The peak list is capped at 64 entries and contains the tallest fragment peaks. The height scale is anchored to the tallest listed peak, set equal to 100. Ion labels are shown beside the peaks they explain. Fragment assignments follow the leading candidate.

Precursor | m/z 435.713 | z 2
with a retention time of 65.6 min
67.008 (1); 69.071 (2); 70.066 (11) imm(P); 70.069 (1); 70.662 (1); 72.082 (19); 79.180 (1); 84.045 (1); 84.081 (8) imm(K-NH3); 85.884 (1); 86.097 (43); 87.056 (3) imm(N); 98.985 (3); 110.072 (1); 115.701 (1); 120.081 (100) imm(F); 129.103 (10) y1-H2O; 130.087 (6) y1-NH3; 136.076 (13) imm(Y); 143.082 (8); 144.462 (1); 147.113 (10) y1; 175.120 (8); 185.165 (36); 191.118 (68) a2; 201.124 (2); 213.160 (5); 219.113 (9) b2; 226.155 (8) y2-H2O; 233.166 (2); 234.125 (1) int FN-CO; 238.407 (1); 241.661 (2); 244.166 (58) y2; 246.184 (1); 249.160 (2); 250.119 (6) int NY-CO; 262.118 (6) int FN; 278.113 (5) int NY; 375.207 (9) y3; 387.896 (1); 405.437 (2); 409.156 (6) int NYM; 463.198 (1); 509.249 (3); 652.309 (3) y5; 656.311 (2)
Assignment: AFNYMPK
How sure: 90%
Next best: none
Mods: none
Molecular formula: C41H59N9O10S
Calculated monoisotopic mass: 869.4106 Da
Bonds covered: 4 of 6
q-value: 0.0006
Residues the ladder does not order: A1-F2, N3-Y4

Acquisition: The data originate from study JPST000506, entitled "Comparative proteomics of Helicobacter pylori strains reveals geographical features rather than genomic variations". Sample details: organism: Helicobacter pylori. The proteins were cleaved with trypsin.